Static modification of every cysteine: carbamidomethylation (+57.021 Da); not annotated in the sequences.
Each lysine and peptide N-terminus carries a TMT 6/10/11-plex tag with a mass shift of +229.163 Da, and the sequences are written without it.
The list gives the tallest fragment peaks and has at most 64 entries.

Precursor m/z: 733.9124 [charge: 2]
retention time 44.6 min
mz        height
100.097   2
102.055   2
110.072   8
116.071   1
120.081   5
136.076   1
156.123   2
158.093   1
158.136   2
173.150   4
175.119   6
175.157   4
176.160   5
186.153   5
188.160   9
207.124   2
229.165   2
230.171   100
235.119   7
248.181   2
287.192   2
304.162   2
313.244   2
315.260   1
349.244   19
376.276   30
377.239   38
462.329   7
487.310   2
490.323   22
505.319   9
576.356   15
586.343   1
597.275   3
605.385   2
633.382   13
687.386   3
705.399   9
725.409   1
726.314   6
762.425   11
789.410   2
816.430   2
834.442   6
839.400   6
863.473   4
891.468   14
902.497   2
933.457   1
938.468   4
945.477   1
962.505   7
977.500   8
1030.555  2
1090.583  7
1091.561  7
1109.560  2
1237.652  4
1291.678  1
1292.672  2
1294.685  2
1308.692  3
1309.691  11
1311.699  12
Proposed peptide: FLE[+14.0157]EEAEK
Estimated confidence: probable, 90%
Modified residues: methylation on E3
Chemical formula: C61[13C]8H109N11[15N]2O21
Monoisotopic mass: 1465.8070 Da
Error: +2.2 ppm
Share of listed intensity explained: 70%
Backbone bonds with an ion: 7 of 7
Taxon: Mus musculus
Residues the ladder does not order: none
Marked peaks:
  376.276 y1+
  505.319 y2+
  576.356 y3+
  705.399 y4+
  834.442 y5+
  977.500 y6+
  1090.583 y7+
  377.239 b1+
  490.323 b2+
  633.382 b3+
  762.425 b4+
  891.468 b5+
  962.505 b6+
  487.310 y2-H2O+
  687.386 y4-H2O+
  816.430 y5-H2O+
  349.244 a1+
  462.329 a2+
  605.385 a3+
  863.473 a5+
  102.055 imm. E
  120.081 imm. F
  230.171 whole tag

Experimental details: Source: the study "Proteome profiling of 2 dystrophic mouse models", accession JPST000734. The specimen is from Mus musculus. Sample conditions: strain: C57BL/6 background; material: tibialis anterior muscle; health: mixed: healthy and Duchenne muscular dystrophy models; multiplexed genotypes: wild type, mdx, mdx52 (3 mice each); fraction: IEF fraction 40. enzyme=trypsin. Spectra from Q Exactive, fragmentation method HCD.